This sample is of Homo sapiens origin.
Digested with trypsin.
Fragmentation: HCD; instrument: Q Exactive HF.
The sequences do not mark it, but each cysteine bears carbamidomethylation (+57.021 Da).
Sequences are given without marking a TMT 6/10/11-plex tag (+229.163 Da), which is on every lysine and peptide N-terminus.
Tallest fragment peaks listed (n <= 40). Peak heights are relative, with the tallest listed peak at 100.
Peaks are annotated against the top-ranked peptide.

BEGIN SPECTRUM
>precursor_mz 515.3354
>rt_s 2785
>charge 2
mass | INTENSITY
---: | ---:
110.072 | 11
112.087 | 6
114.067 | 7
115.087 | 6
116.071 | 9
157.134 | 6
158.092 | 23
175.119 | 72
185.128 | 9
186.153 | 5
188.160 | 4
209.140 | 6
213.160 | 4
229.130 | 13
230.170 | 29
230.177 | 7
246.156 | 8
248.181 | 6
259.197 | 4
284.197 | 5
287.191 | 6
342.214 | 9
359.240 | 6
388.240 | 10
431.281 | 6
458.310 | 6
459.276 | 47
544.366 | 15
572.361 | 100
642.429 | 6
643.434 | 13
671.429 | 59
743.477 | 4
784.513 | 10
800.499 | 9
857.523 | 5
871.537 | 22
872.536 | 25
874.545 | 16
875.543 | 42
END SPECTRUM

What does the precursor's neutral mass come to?
Taking the proton mass 1.00728 off the m/z and then multiplying by 2 gives 1028.656 Da.

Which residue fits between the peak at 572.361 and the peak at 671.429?
Gap 99.068: valine (V), residue mass 99.068.

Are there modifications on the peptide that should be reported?
None.

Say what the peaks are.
[(572.36, "b4"), (175.12, "y1"), (671.43, "b5"), (459.28, "b3"), (230.17, "tag ion"), (158.09, "y1-NH3"), (544.37, "a4"), (643.43, "a5"), (229.13, "y2-NH3"), (784.51, "b6"), (388.24, "b2"), (185.13, "internal AL"), (342.21, "y3-NH3"), (246.16, "y2"), (112.09, "R-NH3 immonium"), (642.43, "y6"), (359.24, "y3"), (157.13, "internal AL-CO"), (458.31, "y4"), (431.28, "a3"), (287.19, "b1"), (284.20, "internal ALV"), (259.20, "a1"), (213.16, "internal LV"), (743.48, "y7")]

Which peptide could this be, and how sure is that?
{"GTALVLAR": "confident"}

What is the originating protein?
Transportin-3 (TNPO3, Q9Y5L0), residues 564 to 571.

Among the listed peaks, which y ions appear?
y1, y2, y3, y4, y6 and y7.

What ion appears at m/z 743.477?
The ion at m/z 743.477 is y7, corresponding to the last 7 residues (TALVLAR), charge 1+.